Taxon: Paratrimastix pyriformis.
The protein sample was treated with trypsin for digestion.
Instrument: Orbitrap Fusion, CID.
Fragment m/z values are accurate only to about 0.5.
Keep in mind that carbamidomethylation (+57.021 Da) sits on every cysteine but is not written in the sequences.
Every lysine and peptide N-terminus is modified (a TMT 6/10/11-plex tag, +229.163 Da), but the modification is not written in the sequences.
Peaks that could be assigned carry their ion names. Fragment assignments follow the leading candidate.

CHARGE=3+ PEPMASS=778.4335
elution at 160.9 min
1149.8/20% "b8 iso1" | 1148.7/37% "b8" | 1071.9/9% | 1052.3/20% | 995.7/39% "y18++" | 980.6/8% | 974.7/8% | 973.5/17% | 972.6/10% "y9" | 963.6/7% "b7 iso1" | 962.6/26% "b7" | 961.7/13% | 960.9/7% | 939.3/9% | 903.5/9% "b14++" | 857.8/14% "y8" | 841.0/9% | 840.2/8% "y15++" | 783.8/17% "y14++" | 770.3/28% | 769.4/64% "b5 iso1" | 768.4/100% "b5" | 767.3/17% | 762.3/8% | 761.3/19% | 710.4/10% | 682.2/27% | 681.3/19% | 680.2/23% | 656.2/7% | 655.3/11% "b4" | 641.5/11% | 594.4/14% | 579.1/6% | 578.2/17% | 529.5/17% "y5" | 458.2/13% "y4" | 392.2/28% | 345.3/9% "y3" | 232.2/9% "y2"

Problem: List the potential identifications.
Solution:
#1 NDPVLPPWNVDNTLALLGR	firm, 99%